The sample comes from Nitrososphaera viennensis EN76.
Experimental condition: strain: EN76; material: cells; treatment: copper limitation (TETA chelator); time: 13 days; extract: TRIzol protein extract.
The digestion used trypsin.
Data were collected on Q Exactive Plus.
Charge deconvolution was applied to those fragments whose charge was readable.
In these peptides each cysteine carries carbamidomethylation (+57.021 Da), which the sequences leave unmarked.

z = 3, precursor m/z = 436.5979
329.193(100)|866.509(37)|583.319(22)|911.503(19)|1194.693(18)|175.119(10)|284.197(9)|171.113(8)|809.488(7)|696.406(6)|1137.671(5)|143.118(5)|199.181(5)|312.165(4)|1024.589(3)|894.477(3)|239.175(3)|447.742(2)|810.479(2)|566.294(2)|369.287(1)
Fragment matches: 329.193 [y_3], 583.319 [int(PLRTD)], 911.503 [y_8], 1194.693 [y_11], 175.119 [y_1], 284.197 [b_3], 171.113 [b_2], 1137.671 [y_10], 143.118 [a_2], 312.165 [y_3-17], 1024.589 [y_9], 894.477 [y_8-17], 447.742 [y_8-17(2+)]
First choice: LGLIPLRTDPGR
Est. probability: 99%
Modifications: none
Elemental formula: C58H102N18O16
Precursor error: -0.2 ppm
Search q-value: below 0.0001
From protein: DNA-directed RNA polymerase subunit Rpo3 (rpoD, A0A060HFP5)
Taxon: Nitrososphaera viennensis
Measured neutral mass: 1306.772 Da